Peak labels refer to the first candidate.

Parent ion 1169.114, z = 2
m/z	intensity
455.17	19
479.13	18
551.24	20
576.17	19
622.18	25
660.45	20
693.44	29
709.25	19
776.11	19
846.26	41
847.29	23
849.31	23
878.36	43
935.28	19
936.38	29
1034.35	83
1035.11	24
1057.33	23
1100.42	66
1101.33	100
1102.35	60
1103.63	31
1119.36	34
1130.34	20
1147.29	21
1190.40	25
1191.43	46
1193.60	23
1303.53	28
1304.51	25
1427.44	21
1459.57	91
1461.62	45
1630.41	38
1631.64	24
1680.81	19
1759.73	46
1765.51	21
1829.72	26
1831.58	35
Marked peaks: 846.26 y7; 1119.36 y9 +C[Carbamidomethyl]I; 1190.40 y10 +A; 1303.53 y11 +I; 1459.57 y13 +GV; 1829.72 y17; 878.36 b9; 935.28 b10 +G; 1034.35 b11 +V; 1101.33 y9-H2O; 551.24 a6; 847.29 y7+i; 1102.35 y9-H2O+i; 1304.51 y11+i
Top hit: VSHALAEGLGVIAC[Carbamidomethyl]IGEKLDER (probable)
Theoretical neutral mass: 2336.2158 Da
Share of listed intensity explained: 46%
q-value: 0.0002
Protein match: Triosephosphate isomerase (Tpi1, P17751)
Protein positions: 114-135
Species: Mus musculus
Measured neutral mass: 2336.213 Da

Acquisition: This one is from Mus musculus. Proteins were subjected to digestion with trypsin. What were the spectra measured on? LTQ Orbitrap Velos. Fragment masses are of low resolution, good to about 0.5 m/z.